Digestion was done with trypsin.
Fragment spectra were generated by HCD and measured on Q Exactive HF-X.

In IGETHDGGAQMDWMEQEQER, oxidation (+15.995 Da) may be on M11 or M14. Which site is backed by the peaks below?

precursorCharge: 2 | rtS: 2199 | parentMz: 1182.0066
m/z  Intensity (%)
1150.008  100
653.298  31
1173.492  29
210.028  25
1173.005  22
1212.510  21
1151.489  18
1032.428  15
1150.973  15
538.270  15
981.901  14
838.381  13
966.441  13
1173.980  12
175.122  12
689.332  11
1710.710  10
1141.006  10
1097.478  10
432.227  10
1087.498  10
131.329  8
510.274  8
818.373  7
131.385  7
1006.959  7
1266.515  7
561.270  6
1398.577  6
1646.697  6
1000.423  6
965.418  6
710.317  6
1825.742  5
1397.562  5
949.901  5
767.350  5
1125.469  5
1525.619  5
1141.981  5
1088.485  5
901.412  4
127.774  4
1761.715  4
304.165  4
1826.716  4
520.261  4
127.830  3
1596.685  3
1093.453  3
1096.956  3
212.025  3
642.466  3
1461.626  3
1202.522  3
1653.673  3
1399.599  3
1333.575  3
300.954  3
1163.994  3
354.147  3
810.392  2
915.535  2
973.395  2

The ion evidence from b11 at 1097.478, y8 at 1151.489 and b12 at 1212.510 matches a modified M14 and not a modification on M11. The site is M14: IGETHDGGAQMDWM(+15.99)EQEQER.

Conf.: secure, 99%
Interpreted peaks: 1150.008 precursor-CH4SO++, 653.298 b6, 1173.492 precursor-NH3++, 1173.005 precursor-H2O++, 1212.510 b12, 1151.489 y8, 1032.428 y17++, 538.270 b5, 981.901 y16++, 838.381 b9, 966.441 b10, 175.122 y1, 689.332 y5, 1710.710 y14, 1097.478 b11, 432.227 y3, 1087.498 y8-CH4SO, 510.274 a5, 818.373 y6, 1266.515 y9, 561.270 y4, 1398.577 b13, 1646.697 y14-CH4SO, 1000.423 y17-CH4SO++, 965.418 y7, 710.317 b7, 1825.742 y15, 1397.562 y10, 949.901 y16-CH4SO++, 767.350 b8, 1125.469 y19++, 1525.619 y11, 901.412 y7-CH4SO, 304.165 y2, 520.261 b5-H2O, 1596.685 y12, 1093.453 y19-CH4SO++, 1096.956 y18++, 1461.626 y11-CH4SO, 1202.522 y9-CH4SO, 1653.673 y13, 354.147 int(THD), 973.395 y16-NH3++